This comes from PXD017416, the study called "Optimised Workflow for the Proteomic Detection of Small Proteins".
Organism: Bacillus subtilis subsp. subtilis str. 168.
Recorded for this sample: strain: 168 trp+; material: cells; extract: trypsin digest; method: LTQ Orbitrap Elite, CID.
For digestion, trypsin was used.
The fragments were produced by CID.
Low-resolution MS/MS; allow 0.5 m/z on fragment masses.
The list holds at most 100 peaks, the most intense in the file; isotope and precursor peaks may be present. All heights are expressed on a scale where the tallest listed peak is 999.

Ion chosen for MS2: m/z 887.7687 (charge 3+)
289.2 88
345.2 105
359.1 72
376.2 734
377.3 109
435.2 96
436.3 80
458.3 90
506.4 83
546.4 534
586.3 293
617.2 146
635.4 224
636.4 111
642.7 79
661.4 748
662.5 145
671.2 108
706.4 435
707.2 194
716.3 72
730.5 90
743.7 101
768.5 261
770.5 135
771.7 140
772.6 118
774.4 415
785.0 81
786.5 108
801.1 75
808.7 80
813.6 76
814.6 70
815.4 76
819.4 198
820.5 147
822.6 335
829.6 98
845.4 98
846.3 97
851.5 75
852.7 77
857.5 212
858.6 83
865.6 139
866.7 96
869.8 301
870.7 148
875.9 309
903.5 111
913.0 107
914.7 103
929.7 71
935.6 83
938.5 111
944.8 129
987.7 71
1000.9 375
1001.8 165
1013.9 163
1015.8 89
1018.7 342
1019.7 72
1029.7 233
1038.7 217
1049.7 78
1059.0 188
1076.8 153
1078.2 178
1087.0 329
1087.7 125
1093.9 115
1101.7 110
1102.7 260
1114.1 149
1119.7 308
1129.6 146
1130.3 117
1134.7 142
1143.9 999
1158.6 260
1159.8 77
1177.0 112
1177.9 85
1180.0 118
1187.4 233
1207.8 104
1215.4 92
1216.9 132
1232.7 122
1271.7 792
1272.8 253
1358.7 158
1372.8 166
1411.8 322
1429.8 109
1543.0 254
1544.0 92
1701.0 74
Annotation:
  289.2 y2 +NR
  376.2 y3 +S
  546.4 y5 +GI
  661.4 y6 +D
  774.4 y7 +I
  903.5 y8 +E
  1018.7 y9 +D
  1119.7 y10 +T
  1232.7 y11 +L
  617.2 y11 2+
  938.5 y17 2+
  1038.7 y19 2+ +SI
  1102.7 y20 2+ +Q
  1216.9 y22 2+ +DL
  345.2 b3 +(+57.02)-ATD
  458.3 b4 +L
  586.3 b5 +Q
  786.5 b7 +SI
  914.7 b8 +Q
  1158.6 b10 +DE
  1271.7 b11 +I
  1358.7 b12 +S
  1429.8 b13 +A
  1543.0 b14 +L
  822.6 b15 2+ +T
  944.8 b17 2+ +DE
  1000.9 b18 2+ +I
  1087.0 b20 2+ +DG
  1143.9 b21 2+ +I
  1187.4 b22 2+ +S
  1101.7 y10-H2O
  929.7 y17-H2O 2+
  768.5 b7-H2O
  1411.8 b13-H2O
  706.4 b13-H2O 2+
  813.6 b15-H2O 2+
  935.6 b17-H2O 2+
  1049.7 b19-H2O 2+
  1078.2 b20-H2O 2+
  1134.7 b21-H2O 2+
  1029.7 b9 or y19-H2O 2+
  377.3 y3 isotope
  662.5 y6 isotope
  1019.7 y9 isotope
  1159.8 b10 isotope
  1272.8 b11 isotope
  1544.0 b14 isotope
Sequence: (+57.02)-ATDLQSIQDEISALTDEIDGISNR, 0.65 or another sequence or form, 0.35
Precursor neutral mass: 2660.284 Da